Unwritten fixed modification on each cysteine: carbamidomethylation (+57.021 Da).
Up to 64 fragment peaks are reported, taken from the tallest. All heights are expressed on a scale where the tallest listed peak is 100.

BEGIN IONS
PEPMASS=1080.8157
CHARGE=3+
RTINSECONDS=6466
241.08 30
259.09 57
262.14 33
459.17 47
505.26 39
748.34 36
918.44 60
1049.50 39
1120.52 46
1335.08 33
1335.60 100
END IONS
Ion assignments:
- 241.08: internal EE-H2O
- 259.09: internal EE
- 262.14: y_2
- 459.17: b_4
- 505.26: y_5
- 748.34: y_7
- 918.44: y_9
- 1049.50: y_10
- 1120.52: y_11
- 1335.08: y_24^2
Plausible peptides:
  AEEEISELDDEDRAEFLEAMGLNESGVDK, probability 0.90
Chemical formula: C134H210N34O57S
Calculated mass: 3239.4300 Da
Matched intensity: 81%
Measured neutral mass: 3239.425 Da
Stretches of unproven order: A1-E4, S6-E18, G21-L22, N23-E24, S25-V27, D28-K29

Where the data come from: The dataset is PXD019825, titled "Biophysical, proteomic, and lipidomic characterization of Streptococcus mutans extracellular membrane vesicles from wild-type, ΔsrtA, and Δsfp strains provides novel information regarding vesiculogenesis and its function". This sample is of Streptococcus mutans serotype C origin. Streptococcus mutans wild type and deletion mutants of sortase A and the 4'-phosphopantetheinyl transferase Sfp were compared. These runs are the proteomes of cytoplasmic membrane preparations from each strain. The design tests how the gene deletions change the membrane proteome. The digestion used trypsin. MS/MS acquired on Q Exactive HF.